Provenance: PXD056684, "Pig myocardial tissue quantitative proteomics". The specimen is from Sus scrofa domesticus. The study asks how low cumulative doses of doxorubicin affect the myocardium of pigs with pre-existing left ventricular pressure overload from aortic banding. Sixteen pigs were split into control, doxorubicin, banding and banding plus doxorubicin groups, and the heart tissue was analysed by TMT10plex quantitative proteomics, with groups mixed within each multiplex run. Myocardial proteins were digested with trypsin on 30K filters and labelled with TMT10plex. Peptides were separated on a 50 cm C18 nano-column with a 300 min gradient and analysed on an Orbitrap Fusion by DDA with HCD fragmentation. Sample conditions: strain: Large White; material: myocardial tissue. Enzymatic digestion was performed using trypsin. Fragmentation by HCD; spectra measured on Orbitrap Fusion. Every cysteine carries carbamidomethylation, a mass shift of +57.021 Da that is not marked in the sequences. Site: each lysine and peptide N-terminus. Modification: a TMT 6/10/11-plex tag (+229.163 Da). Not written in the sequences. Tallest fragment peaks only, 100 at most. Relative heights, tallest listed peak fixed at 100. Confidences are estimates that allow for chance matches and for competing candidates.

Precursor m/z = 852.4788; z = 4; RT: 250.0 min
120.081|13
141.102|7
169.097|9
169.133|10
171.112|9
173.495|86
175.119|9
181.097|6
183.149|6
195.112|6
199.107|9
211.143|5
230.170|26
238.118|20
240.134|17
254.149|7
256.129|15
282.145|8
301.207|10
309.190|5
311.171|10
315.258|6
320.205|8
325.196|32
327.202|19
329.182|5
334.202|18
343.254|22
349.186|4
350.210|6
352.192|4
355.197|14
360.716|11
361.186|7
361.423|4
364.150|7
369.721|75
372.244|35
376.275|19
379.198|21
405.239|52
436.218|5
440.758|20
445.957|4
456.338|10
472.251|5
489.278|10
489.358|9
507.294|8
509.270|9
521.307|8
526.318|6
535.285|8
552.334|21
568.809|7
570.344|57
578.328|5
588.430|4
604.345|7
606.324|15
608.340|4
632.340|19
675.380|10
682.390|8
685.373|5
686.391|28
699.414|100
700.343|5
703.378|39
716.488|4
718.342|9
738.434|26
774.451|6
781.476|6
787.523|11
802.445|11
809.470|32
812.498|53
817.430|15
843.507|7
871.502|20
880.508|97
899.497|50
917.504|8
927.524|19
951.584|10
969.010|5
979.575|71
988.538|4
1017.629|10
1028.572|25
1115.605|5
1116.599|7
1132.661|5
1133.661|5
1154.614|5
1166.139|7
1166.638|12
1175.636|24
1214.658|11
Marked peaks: {"y1": 175.119, "y4": 489.278, "y6": 699.414, "y6^2": 350.210, "y7": 812.498, "y8": 927.524, "y9": 1028.572, "y10": 1175.636, "y23^2": 1166.139, "y24^2": 1214.658, "b1": 301.207, "b2": 372.244, "b4": 570.344, "b6": 738.434, "b7": 809.470, "b8": 880.508, "b9": 979.575, "y4-17": 472.251, "y6-17": 682.390, "b4-18": 552.334, "a7": 781.476, "a9": 951.584, "int(PTG-18)": 238.118, "int(PAA)": 240.134, "int(PGV)": 254.149, "int(PTG)": 256.129, "int(PPS)": 282.145, "int(PAAA)": 311.171, "int(VPTG)": 355.197, "int(FTD)": 364.150, "int(PPPS)": 379.198, "int(PPSPG)": 436.218, "int(PAAAVP)": 507.294, "int(PTPAAA)": 509.270, "int(PGVAPV)": 521.307, "int(PPSPGV)": 535.285, "imm F": 120.081, "intact tag": 230.170, "y23^2 M+1": 1166.638}
Proposed peptides: {"AAPTPAAAVPPPSPGVAPVPTGVFTDIPISNIR": 0.90}
Modifications: only the fixed ones
Formula: C154[13C]4H253N38[15N]O44
Calculated monoisotopic mass: 3405.8863 Da
Precursor error: -0.1 ppm
Backbone bonds with an ion: 15 of 32
Observed mass: 3405.886 Da
Order not fixed by the main ion series: P3-T4, P5-A6, P11-V23, P28-I29, S30-I32
Probable co-eluting peptide: LIDDMVAQVLK, charge 2, m/z 852.01; its peaks: y1 376.275, b2 456.338, y2 489.358, y3 588.430, b4 686.391, y4 716.488, y5 787.523, b5 817.430, y7 1017.629, y8 1132.661